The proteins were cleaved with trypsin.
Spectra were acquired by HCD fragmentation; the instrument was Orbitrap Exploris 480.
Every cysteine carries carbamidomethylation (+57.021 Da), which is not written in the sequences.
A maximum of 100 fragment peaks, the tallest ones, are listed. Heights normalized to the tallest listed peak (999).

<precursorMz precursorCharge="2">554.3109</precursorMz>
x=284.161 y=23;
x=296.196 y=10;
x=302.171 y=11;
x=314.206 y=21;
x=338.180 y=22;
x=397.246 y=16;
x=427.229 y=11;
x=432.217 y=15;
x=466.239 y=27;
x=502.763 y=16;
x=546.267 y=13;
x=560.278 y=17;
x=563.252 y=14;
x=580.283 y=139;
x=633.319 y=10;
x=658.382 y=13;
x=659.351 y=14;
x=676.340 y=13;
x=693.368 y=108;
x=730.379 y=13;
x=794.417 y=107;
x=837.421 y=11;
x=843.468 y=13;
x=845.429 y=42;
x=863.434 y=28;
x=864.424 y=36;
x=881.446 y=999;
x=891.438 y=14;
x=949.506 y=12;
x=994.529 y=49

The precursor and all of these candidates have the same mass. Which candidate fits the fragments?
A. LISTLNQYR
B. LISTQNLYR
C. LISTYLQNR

A, peptide LISTLNQYR. b and y ions matched in the spectrum: 8 for A, 6 for B and 5 for C.

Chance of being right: 99%
Explained peaks: internal IST-H2O at 284.161; b3-H2O+ at 296.196; internal IST at 302.171; b3+ at 314.206; y2+ at 338.180; b4-H2O+ at 397.246; y7-H2O++ at 432.217; y3+ at 466.239; y4-NH3+ at 563.252; y4+ at 580.283; y5-NH3+ at 676.340; y5+ at 693.368; y6+ at 794.417; y7-H2O+ at 863.434; y7-NH3+ at 864.424; y7+ at 881.446; y8+ at 994.529